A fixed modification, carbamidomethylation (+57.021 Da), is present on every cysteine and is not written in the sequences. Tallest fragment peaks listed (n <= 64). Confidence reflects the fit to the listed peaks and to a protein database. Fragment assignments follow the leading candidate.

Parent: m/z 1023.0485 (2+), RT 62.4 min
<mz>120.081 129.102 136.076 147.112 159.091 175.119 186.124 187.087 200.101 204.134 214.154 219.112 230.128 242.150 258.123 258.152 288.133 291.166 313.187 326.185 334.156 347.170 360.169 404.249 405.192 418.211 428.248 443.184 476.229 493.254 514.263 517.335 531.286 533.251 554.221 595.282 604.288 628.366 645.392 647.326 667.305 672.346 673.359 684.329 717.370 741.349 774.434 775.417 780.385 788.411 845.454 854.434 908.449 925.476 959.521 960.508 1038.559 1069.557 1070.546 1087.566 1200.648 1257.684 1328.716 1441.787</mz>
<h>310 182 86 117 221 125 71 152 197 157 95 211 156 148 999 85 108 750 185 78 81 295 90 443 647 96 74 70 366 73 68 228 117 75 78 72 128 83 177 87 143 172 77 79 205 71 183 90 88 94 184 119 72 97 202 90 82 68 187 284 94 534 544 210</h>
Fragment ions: 147.112 (y1 +K), 204.134 (y2 +G), 291.166 (y3 +S), 404.249 (y4 +I), 517.335 (y5 +I), 645.392 (y6 +Q), 774.434 (y7 +E), 959.521 (y9 +NA), 1087.566 (y10 +Q), 1200.648 (y11 +I), 1257.684 (y12 +G), 1328.716 (y13 +A), 1441.787 (y14 +L), 258.123 (b2 +AW), 405.192 (b3 +F), 476.229 (b4 +A), 604.288 (b5 +Q), 717.370 (b6 +L), 788.411 (b7 +A), 129.102 (y1-H2O), 186.124 (y2-H2O), 628.366 (y6-NH3), 1070.546 (y10-NH3), 1069.557 (b10-NH3), 230.128 (a2), 200.101 (AQ internal), 214.154 (QL-CO internal), 219.112 (FA internal), 242.150 (QL internal), 313.187 (AQL internal), 334.156 (WF internal), 347.170 (FAQ internal), 533.251 (WFAQ internal), 120.081 (imm. F), 159.091 (imm. W)
Ranked matches:
1. AWFAQLAGIQNAEQIISGK - firm
Modifications: none; Chemical formula: C93H145N25O27; Precursor error: +4.0 ppm; Intensity explained: 76%; Backbone bonds with an ion: 16 of 18; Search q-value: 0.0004; Observed mass: 2044.082 Da; Specificity: one end was not made by the enzyme

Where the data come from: The peptides come from proteins digested with trypsin. The fragmentation method was HCD, and the measurements were made on Q Exactive.